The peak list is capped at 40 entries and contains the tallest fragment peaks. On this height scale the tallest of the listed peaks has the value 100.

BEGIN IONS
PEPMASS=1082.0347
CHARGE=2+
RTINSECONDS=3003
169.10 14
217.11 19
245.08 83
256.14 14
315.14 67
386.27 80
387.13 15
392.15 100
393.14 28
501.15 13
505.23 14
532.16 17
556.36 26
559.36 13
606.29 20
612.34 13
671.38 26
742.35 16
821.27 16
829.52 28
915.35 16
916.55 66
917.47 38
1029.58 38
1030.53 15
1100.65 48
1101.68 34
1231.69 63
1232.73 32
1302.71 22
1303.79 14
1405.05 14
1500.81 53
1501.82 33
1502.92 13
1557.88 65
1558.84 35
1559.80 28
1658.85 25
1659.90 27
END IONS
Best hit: DEFLTGPTAMAISSADAVAPAK (confidence 99%)
Mass error: -0.8 ppm
Matched intensity: 87%
Protein match: Large ribosomal subunit protein uL10 (rplJ, B8I5N0)
Residues: 74-95
Taxon: Ruminiclostridium cellulolyticum
Neutral mass: 2162.055 Da
Peptide ends: one end was not made by the enzyme
Ions assigned: 315.14 is y3 +PAK | 386.27 is y4 +A | 556.36 is y6 +AV | 671.38 is y7 +D | 829.52 is y9 +SA | 916.55 is y10 +S | 1029.58 is y11 +I | 1100.65 is y12 +A | 1231.69 is y13 +M | 1302.71 is y14 +A | 1500.81 is y16 +PT | 1557.88 is y17 +G | 1658.85 is y18 +T | 245.08 is b2 +DE | 392.15 is b3 +F | 505.23 is b4 +L | 606.29 is b5 +T | 217.11 is a2 | 742.35 is b7-H2O or y8 | 387.13 is y4 13C | 393.14 is b3 13C | 917.47 is y10 13C | 1030.53 is y11 13C | 1101.68 is y12 13C | 1232.73 is y13 13C | 1303.79 is y14 13C | 1501.82 is y16 13C | 1558.84 is y17 13C | 1659.90 is y18 13C

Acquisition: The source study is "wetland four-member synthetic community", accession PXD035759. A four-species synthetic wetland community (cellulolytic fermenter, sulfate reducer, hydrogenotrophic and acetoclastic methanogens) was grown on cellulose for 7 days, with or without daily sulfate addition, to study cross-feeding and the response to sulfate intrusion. Cell pellets lysed in SDS/DTT buffer at 60 °C, TCA/acetone precipitation, filter-aided sample preparation with Trypsin/LysC digestion; 2D-LC-MS/MS, label-free, on an Orbitrap instrument. Recorded for this sample: organism: Ruminiclostridium cellulolyticum + Desulfovibrio vulgaris + Methanospirillum hungatei + Methanosaeta concilii; strain: H10 + Hildenborough + JF-1 + GP6; material: cells (quad-culture cell pellet); medium: modified VM medium with 10 g/L cellulose. The enzyme used for digestion was trypsin. The spectra come from LTQ Orbitrap Elite, and fragmentation was by HCD. Expect fragment mass errors of up to 0.5 m/z.